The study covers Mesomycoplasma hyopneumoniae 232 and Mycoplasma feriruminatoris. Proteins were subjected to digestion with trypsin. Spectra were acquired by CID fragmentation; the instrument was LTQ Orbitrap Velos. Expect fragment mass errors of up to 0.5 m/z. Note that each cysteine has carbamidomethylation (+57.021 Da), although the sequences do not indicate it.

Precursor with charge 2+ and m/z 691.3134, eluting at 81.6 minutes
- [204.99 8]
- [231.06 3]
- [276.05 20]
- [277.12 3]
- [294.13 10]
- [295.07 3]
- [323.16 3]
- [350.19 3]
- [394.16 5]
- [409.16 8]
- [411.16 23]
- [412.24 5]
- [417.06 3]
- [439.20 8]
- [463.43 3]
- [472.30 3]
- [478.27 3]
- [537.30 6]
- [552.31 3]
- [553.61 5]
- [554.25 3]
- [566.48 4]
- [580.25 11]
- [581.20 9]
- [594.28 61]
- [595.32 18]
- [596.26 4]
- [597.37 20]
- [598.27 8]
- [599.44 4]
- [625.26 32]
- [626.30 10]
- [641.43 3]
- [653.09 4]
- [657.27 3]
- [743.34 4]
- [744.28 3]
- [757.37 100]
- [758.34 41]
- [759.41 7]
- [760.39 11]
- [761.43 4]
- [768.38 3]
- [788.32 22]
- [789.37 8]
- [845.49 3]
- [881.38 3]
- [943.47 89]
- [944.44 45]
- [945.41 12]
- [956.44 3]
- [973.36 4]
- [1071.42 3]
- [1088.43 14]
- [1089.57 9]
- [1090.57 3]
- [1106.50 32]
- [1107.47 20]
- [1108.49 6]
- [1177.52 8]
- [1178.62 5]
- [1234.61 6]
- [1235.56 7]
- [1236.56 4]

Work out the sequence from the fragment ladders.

With m/z 691.3134 and charge 2+, the precursor has a neutral mass of 1380.612 Da.

The y-ion series, read from the C-terminus, with a start of 19.018 (water plus a proton):
y2 294.13: +275.11 = a mass that would fit C(+57.02) + D, or F + K/Q, or K/Q + M(+15.99)
y3 409.16: +115.03 = D
y4 537.30: +128.14 = K/Q
y5 594.28: +56.98 = G
y6 757.37: +163.09 = Y
y7 943.47: +186.10 = W
y8 1106.50: +163.03 = Y
y9 1177.52: +71.02 = A
y10 1234.61: +57.09 = G
The last y ion falls 147.01 short of MH+, which corresponds to F

b series from the N-terminal end, starting value H+ (1.007):
b2 204.99: +203.98 = a mass that would fit F + G, or G + M(+15.99)
b3 276.05: +71.06 = A
b4 439.20: +163.15 = Y
b5 625.26: +186.06 = W
b6 788.32: +163.06 = Y
b7 845.49: +57.17 = G
b8 973.36: +127.87 = K/Q
b9 1088.43: +115.07 = D
b10 1235.56: +147.13 = F
(MH+ - H2O) less the final b ion: 128.05 = K/Q

For the matched peptide, FGAYWYGQDFK, the calculated mass is 1380.614 Da. Telling K from Q takes more than these masses.

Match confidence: 0.99
Labelled peaks:
m/z 294.13: y_2
m/z 409.16: y_3
m/z 537.30: y_4
m/z 594.28: y_5
m/z 757.37: y_6
m/z 943.47: y_7
m/z 472.30: y_7^2+
m/z 1106.50: y_8
m/z 1177.52: y_9
m/z 1234.61: y_10
m/z 204.99: b_2
m/z 276.05: b_3
m/z 439.20: b_4
m/z 625.26: b_5
m/z 788.32: b_6
m/z 845.49: b_7
m/z 973.36: b_8
m/z 1088.43: b_9
m/z 1235.56: b_10
m/z 580.25: y_9-H2O^2+
m/z 956.44: b_8-NH3
m/z 1071.42: b_9-NH3
m/z 411.16: a_4
m/z 760.39: a_6
m/z 595.32: y_5 M+1
m/z 626.30: b_5 M+1
m/z 758.34: y_6 M+1
m/z 789.37: b_6 M+1
m/z 944.44: y_7 M+1
m/z 1089.57: b_9 M+1
m/z 1107.47: y_8 M+1
m/z 1178.62: y_9 M+1
m/z 1236.56: b_10 M+1